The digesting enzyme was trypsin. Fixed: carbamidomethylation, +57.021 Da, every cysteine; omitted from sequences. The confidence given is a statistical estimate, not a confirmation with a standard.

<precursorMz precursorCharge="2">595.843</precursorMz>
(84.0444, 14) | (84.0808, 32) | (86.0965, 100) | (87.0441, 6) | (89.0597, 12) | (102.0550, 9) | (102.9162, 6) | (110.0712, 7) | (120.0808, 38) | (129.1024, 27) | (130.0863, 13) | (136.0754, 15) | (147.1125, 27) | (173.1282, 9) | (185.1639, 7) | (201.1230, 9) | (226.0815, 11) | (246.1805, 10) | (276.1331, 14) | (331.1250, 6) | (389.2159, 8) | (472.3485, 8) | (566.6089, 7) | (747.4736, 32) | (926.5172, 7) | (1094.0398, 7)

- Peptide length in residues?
  10 amino acid residues.

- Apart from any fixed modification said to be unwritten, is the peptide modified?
  No, none to report.

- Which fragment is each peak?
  {"y(1)+ +K": 147.1125, "y(2)+ +V": 246.1805, "y(4)+ +LL": 472.3485, "y(6)+ +FQ": 747.4736, "b(3)+ +ENS": 331.1250, "y(1)-H2O+": 129.1024, "y(1)-NH3+": 130.0863, "b(2)-H2O+": 226.0815, "a(1)+": 102.0550, "int SL-CO": 173.1282, "int SL": 201.1230, "int FQ": 276.1331, "int LFQ": 389.2159, "immonium E-H2O": 84.0444, "immonium K-NH3": 84.0808, "immonium L/I": 86.0965, "immonium F": 120.0808}

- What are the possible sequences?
  1) ENSLFQLLVK [almost certain, 99%]

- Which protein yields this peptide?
  Outer membrane protein (B0X56_07625, A0ABD6QVE6, Helicobacter pylori), residues 169 to 178 (other genes whose proteins hold it: 33).

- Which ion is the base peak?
  m/z 86.0965 = immonium L/I; the immonium ion of leucine or isoleucine.